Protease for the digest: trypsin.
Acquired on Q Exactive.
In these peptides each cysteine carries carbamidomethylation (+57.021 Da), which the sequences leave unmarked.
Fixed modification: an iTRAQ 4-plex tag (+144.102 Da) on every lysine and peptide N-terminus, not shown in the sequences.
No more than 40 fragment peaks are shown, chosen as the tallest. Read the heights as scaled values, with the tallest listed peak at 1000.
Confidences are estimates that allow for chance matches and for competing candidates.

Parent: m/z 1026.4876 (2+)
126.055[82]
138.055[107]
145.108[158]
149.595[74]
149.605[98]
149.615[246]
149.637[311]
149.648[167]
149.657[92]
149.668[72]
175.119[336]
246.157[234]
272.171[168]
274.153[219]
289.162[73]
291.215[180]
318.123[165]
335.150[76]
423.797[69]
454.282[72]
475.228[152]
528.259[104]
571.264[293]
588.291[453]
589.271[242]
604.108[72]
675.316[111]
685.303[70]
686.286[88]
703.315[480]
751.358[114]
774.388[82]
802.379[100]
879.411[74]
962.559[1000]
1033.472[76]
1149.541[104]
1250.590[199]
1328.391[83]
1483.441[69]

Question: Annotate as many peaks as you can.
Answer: 175.119 [y1 +R], 335.150 [y2 +C], 588.291 [y5 +PGV], 751.358 [y6 +Y], 879.411 [y7 +Q], 1149.541 [y10 +GNV], 1250.590 [y11 +T], 274.153 [b1 +E], 475.228 [b4 +SGG], 589.271 [b5 +N], 703.315 [b6 +N], 802.379 [b7 +V], 318.123 [y2-NH3], 571.264 [b5-H2O], 685.303 [b6-H2O], 686.286 [b6-NH3], 246.157 [a1], 675.316 [a6], 774.388 [a7], 145.108 [intact tag]

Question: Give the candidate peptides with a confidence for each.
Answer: ESGGNNVTGNVQYPGVCR (confident)

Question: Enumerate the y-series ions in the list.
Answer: y1, y2, y5, y6, y7, y10 and y11.

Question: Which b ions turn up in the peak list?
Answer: b1, b4, b5, b6 and b7.

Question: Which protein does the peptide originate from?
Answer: SPEM family member 3 (Spem3, A0A1B0GT45), residues 879 to 896.